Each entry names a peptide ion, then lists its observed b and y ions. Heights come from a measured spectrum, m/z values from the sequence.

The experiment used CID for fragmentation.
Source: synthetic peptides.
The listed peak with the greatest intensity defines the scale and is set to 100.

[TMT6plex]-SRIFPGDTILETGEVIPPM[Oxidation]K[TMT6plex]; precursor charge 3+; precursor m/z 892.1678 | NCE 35
359.212 6 y4++
376.276 2 y1
415.754 1 y5++
501.782 2 b7++
620.364 2 y3
665.390 2 b10++
717.417 45 y4
729.911 6 b11++
733.456 1 b4
780.435 2 b12++
808.946 3 b13++
830.501 9 y5
873.467 19 b14++
922.997 51 y15++
929.569 3 y6
979.543 100 b16++
1002.557 2 b7
1028.070 3 b17++
1115.633 2 y8
1216.681 2 y9
1958.080 2 b16

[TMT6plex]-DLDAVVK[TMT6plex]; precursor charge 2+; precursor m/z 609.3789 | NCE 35
345.197 21 b1
376.276 28 y1
458.281 12 b2
475.344 28 y2
573.308 100 b3
574.413 26 y3
644.345 21 b4
645.450 91 y4
743.414 32 b5
760.477 17 y5
842.482 17 b6
873.561 14 y6

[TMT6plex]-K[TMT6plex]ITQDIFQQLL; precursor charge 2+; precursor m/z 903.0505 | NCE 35
522.826 24 b5++
579.368 11 b6++
587.428 4 b1
652.903 13 b7++
700.512 3 b2
716.932 40 b8++
780.961 100 b9++
801.560 2 b3
837.503 64 b10++
929.618 3 b4
1044.645 14 b5
1157.729 13 b6
1304.798 13 b7
1432.856 9 b8

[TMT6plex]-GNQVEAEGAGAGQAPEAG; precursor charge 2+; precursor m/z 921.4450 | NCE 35
373.172 52 y4
444.209 23 y5
529.293 2 b3
572.267 3 y6
628.362 9 b4
629.289 21 y7
700.326 5 y8
757.404 44 b5
828.441 18 b6
885.406 31 y11
957.484 39 b7
1014.505 15 b8
1085.542 51 b9
1142.564 8 b10
1213.601 39 b11
1214.528 22 y14
1270.623 5 b12
1398.681 39 b13
1469.718 100 b14

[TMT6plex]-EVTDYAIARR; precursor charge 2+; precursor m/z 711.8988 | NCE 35
331.220 2 y2
359.213 7 b1
375.224 2 y6++
402.257 3 y3
458.281 4 b2
515.341 2 y4
532.796 6 y9++
559.329 3 b3
586.378 1 y5
624.843 20 b9++
674.356 100 b4
749.442 64 y6
837.419 2 b5
864.469 2 y7
908.456 5 b6
965.516 2 y8
1021.540 5 b7
1064.585 5 y9
1092.578 4 b8
1248.679 42 b9

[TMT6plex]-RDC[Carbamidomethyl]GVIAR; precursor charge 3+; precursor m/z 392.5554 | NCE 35
175.119 39 y1
180.124 4 y3++
193.639 11 b1++
229.658 10 y4++
246.156 19 y2
251.153 37 b2++
258.169 2 y5++
331.168 12 b3++
338.184 4 y6++
359.240 88 y3
386.271 27 b1
395.697 8 y7++
409.213 28 b5++
458.309 22 y4
465.755 91 b6++
501.298 100 b2
515.330 28 y5
675.361 19 y6
790.388 3 y7
817.419 6 b5
930.503 1 b6

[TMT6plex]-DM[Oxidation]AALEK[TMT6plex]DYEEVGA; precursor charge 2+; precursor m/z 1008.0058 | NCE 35
345.197 22 b1
375.187 1 y4
492.233 5 b2
504.230 2 y5
563.270 6 b3
570.293 5 y8++
617.349 6 b7++
634.307 7 b4
634.814 2 y9++
667.293 5 y6
674.863 53 b8++
691.356 2 y10++
726.875 2 y11++
747.391 11 b5
756.394 12 b9++
762.393 3 y12++
782.320 2 y7
820.916 34 b10++
835.911 9 y13++
876.433 23 b6
885.437 96 b11++
934.971 100 b12++
963.482 68 b13++
1139.578 15 y8
1233.691 4 b7
1268.621 9 y9
1348.718 6 b8
1381.705 6 y10
1452.742 6 y11
1511.782 1 b9
1523.779 4 y12
1640.824 1 b10
1670.814 8 y13

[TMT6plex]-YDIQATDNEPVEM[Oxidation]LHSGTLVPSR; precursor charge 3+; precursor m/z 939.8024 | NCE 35
359.204 53 y3
365.216 3 y7++
458.272 20 y4
477.262 13 y9++
508.260 23 b2
571.356 3 y5
607.322 10 y11++
621.345 13 b3
672.404 20 y6
721.377 3 y13++
729.425 23 y7
749.403 27 b4
769.903 57 y14++
816.457 47 y8
820.440 17 b5
834.425 13 y15++
891.446 33 y16++
921.488 33 b6
948.960 7 y17++
953.516 33 y9
1001.475 17 b15++
1035.002 10 y19++
1036.515 33 b7
1044.991 10 b16++
1066.600 10 y10
1073.502 17 b17++
1124.026 17 b18++
1150.558 7 b8
1155.573 10 y21++
1180.568 37 b19++
1213.636 7 y11
1230.102 100 b20++
1278.628 7 b21++
1279.600 57 b9
1322.144 10 b22++
1342.678 3 y12
1475.722 10 b11
1538.800 10 y14

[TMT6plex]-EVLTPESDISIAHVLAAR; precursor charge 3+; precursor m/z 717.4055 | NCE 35
246.156 2 y2
317.193 5 y3
333.706 9 y6++
359.213 4 b1
369.224 3 y7++
425.767 5 y8++
430.277 23 y4
458.281 8 b2
469.283 15 y9++
525.825 21 y10++
529.346 19 y5
571.365 21 b3
583.338 4 y11++
626.854 11 y12++
666.405 56 y6
672.413 100 b4
691.375 23 y13++
737.442 58 y7
739.902 11 y14++
790.426 4 y15++
811.435 21 b13++
846.968 5 y16++
850.526 20 y8
860.970 19 b14++
896.502 2 y17++
898.508 15 b6
917.512 23 b15++
937.558 52 y9
953.030 7 b16++
985.540 4 b7
988.549 5 b17++
1050.642 4 y10
1100.567 34 b8
1165.669 4 y11
1213.651 5 b9
1252.701 3 y12
1300.683 3 b10
1413.767 1 b11
1478.796 2 y14
1484.805 4 b12

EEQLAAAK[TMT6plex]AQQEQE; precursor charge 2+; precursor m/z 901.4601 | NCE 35
259.092 2 b2
276.119 3 y2
387.151 8 b3
405.162 3 y3
500.235 7 b4
533.220 10 y4
545.291 2 y7++
571.272 15 b5
580.809 2 y8++
616.328 5 y9++
635.354 11 b10++
642.309 13 b6
651.846 7 y10++
661.279 22 y5
699.383 19 b11++
708.388 6 y11++
713.346 19 b7
732.316 45 y6
763.904 38 b12++
772.418 49 y12++
827.934 100 b13++
836.939 62 y13++
1070.604 90 b8
1089.574 39 y7
1141.641 56 b9
1160.611 42 y8
1231.648 30 y9
1269.700 37 b10
1302.685 17 y10
1397.759 26 b11
1415.769 4 y11
1526.801 13 b12

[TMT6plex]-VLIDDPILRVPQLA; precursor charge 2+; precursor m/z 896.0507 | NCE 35
329.239 10 b1
428.250 2 y4
442.323 10 b2
527.319 2 y5
555.407 9 b3
632.895 6 b9++
670.434 34 b4
682.429 4 b10++
683.420 6 y6
730.956 2 b11++
785.461 91 b5
794.985 12 b12++
796.504 4 y7
851.527 15 b13++
995.597 3 b7
1006.641 100 y9
1108.682 2 b8
1121.668 21 y10
1236.695 6 y11
1264.783 2 b9
1349.779 5 y12
1363.851 5 b10
1462.863 7 y13

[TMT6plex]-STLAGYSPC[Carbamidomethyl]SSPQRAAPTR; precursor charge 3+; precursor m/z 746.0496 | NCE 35
258.150 4 y5++
317.202 11 b1
373.219 18 y3
400.230 5 y7++
418.250 21 b2
444.257 12 y4
448.757 7 y8++
492.273 9 y9++
515.294 21 y5
531.334 34 b3
535.789 12 y10++
602.371 43 b4
615.804 7 y11++
659.393 48 b5
664.330 25 y12++
671.395 9 y6
707.846 29 y13++
789.378 16 y14++
799.453 4 y7
817.889 75 y15++
822.456 43 b6
853.407 41 y16++
861.428 21 b14++
896.506 14 y8
909.488 93 b7
932.465 80 b16++
960.473 30 y18++
980.991 4 b17++
983.538 4 y9
1006.541 2 b8
1031.515 100 b18++
1070.570 2 y10
1166.571 5 b9
1340.635 9 b11